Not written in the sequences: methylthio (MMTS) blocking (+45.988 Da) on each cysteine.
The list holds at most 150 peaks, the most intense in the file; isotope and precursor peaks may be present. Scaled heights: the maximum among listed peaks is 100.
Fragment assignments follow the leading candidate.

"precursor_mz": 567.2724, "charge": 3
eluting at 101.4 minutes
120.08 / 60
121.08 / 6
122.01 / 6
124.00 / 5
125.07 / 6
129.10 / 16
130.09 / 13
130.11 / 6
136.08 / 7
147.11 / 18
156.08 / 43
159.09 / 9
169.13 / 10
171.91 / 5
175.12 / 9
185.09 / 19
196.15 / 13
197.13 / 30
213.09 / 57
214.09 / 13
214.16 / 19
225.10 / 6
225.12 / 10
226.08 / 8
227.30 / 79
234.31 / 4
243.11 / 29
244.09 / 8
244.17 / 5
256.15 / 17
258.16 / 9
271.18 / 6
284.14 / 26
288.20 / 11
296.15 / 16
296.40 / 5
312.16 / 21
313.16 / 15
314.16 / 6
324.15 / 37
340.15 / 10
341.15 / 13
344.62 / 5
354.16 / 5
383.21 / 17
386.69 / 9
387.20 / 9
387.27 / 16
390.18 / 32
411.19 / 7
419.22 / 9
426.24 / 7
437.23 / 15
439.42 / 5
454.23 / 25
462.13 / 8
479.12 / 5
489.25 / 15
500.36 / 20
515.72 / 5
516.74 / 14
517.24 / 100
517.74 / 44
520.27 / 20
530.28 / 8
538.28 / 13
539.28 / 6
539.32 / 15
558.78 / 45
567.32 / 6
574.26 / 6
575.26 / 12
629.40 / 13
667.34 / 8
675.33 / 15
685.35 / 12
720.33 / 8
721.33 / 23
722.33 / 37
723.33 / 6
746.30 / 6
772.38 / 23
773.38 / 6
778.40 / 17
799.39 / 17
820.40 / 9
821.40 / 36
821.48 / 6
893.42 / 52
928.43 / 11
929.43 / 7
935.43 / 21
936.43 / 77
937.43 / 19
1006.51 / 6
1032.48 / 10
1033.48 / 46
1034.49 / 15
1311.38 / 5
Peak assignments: y1 +H at 156.08 | y2 +S at 243.11 | y3 +F at 390.18 | y4 +V at 489.25 | y5 +W at 675.33 | y6 +P at 772.38 | y6(2+) at 386.69 | b2 +HW at 324.15 | b3 +I at 437.23 | b4 +T at 538.28 | b5 +F at 685.35 | b6 +N at 799.39 | b7 +E at 928.43 | y2-H2O at 225.10 | b3-H2O at 419.22 | b4-H2O at 520.27 | b5-H2O at 667.34 | a2 at 296.15 | int. NEP at 341.15 | int. PWV at 383.21 | int. PWVF at 530.28 | F immonium at 120.08 | W immonium at 159.09 | F immonium 13C at 121.08 | y6(2+) 13C at 387.20 | y6 13C at 773.38 | b7 13C at 929.43
Peptide call: HWITFNEPWVFSH
How sure: very strong
Also possible: none found
Formula: C84H106N20O19 | Calculated monoisotopic mass: 1698.7943 Da | Precursor mass error: +0.6 ppm | Matched intensity: 27% | Peptide ends: one end was not made by the enzyme | Stretches of unproven order: H1-W2

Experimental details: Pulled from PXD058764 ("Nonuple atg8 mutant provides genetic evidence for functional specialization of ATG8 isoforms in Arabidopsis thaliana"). This one is from Arabidopsis thaliana. The sample: strain: Col-0; material: seedlings, 7-day-old; extract: streptavidin pull-down of biotinylated proteins, on-bead trypsin digest. Protease used: trypsin. Fragment spectra were generated by HCD and measured on Orbitrap Exploris 480.